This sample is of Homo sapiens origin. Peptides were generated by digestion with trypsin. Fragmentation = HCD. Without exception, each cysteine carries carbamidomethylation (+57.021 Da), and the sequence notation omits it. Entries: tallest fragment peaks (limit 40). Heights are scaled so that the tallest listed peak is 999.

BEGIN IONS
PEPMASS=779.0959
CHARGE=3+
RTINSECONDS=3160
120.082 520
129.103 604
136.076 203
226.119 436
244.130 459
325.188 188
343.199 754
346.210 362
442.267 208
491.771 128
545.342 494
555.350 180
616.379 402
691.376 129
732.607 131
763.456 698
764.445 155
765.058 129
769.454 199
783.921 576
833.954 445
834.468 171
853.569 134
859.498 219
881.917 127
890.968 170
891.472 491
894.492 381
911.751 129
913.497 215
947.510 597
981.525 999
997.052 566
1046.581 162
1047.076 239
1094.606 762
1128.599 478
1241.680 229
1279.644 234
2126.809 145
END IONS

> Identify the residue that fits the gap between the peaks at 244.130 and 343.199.
Gap 99.069: valine (V), residue mass 99.068.

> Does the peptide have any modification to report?
No modification to report.

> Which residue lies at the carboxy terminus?
Lysine, K.

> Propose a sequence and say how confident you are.
DKVVLDVGSGTGILSMFAAKAGAK
Match probability: 99%

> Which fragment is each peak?
981.525	y10
1094.606	y11
343.199	b3
763.456	y8
129.103	y1-H2O
947.510	y20²⁺
783.921	y17²⁺
997.052	y21²⁺
120.082	immonium F
545.342	y6
1128.599	b12
244.130	b2
226.119	b2-H2O
616.379	y7
894.492	y9
346.210	y4
1047.076	y22²⁺ iso1
1241.680	b13
913.497	b9
442.267	b4
769.454	b7
325.188	b3-H2O
555.350	b5
890.968	y19²⁺
1046.581	y22²⁺